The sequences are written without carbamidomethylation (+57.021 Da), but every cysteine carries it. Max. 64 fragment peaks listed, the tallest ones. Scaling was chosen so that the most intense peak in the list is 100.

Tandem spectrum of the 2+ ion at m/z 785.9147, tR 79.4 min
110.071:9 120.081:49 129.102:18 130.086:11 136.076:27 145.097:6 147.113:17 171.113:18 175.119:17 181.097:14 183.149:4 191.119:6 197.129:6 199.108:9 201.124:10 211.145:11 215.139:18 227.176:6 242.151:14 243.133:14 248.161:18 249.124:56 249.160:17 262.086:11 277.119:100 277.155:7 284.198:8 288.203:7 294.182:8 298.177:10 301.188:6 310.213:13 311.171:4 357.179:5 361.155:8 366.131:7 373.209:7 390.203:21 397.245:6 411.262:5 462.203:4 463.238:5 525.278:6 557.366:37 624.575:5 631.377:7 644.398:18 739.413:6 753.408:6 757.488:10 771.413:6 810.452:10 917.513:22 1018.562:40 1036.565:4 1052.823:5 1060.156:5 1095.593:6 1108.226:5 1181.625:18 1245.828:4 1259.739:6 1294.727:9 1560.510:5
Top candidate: FELYTCLSPLVTK, probability 0.99
Precursor mass error: +2.3 ppm
Cleavages seen: 9 of 12
Peak labels:
* 120.081 = immonium F
* 129.102 = y1-H2O+
* 130.086 = y1-NH3+
* 136.076 = immonium Y
* 147.113 = y1+
* 183.149 = internal PL-CO
* 201.124 = internal LS
* 211.145 = internal PL
* 215.139 = internal EL-CO
* 243.133 = internal EL
* 248.161 = y2+
* 249.124 = a2+
* 249.160 = internal LY-CO
* 262.086 = internal TC
* 277.119 = b2+
* 277.155 = internal LY
* 298.177 = internal LSP
* 310.213 = internal PLV
* 361.155 = internal CLS
* 390.203 = b3+
* 397.245 = internal SPLV
* 411.262 = internal LSPL
* 462.203 = internal TCLS
* 557.366 = y5+
* 644.398 = y6+
* 757.488 = y7+
* 917.513 = y8+
* 1018.562 = y9+
* 1181.625 = y10+

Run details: The sample analysed here came from Homo sapiens. Sample details: clinical group: histologically normal; time: adult; material: frontal cortex; extract: basic reversed-phase peptide fractionation; method: basic reversed-phase fractionation, LTQ Orbitrap Elite; fraction: 02. The proteins were cleaved with trypsin. The data were collected using HCD fragmentation.